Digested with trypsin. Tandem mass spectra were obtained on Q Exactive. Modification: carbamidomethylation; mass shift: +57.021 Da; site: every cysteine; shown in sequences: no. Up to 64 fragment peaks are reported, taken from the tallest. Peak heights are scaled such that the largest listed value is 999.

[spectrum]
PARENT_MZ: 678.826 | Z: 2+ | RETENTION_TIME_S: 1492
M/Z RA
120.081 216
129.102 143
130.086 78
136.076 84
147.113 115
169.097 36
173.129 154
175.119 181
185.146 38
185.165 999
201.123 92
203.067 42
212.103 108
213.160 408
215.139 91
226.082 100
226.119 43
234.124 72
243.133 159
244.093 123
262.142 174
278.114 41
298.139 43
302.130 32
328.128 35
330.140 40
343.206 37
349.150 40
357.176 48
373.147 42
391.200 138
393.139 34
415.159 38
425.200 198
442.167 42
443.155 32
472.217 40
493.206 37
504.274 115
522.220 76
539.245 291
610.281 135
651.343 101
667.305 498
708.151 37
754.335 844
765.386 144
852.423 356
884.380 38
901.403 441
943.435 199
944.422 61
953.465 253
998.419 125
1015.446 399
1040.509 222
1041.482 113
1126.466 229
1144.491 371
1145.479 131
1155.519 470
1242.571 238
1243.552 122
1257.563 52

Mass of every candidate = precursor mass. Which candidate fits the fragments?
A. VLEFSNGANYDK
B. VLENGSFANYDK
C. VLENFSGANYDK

Final answer: C, VLENFSGANYDK. Per candidate, the matched b and y ions number 10 for A, 10 for B and 12 for C.

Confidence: 99%
Ions assigned: 120.081 [imm. F], 129.102 [y1-H2O], 130.086 [y1-NH3], 136.076 [imm. Y], 147.113 [y1], 185.165 [a2], 213.160 [b2], 215.139 [internal LE-CO], 226.082 [internal EN-H2O], 243.133 [internal LE], 244.093 [internal EN], 262.142 [y2], 278.114 [internal NY], 330.140 [internal SGAN], 349.150 [internal NFS], 357.176 [internal LEN], 393.139 [internal NYD], 425.200 [y3], 522.220 [y4-NH3], 539.245 [y4], 610.281 [y5], 667.305 [y6], 754.335 [y7], 884.380 [y8-NH3], 901.403 [y8], 998.419 [y9-NH3], 1015.446 [y9], 1126.466 [y10-H2O], 1144.491 [y10], 1257.563 [y11]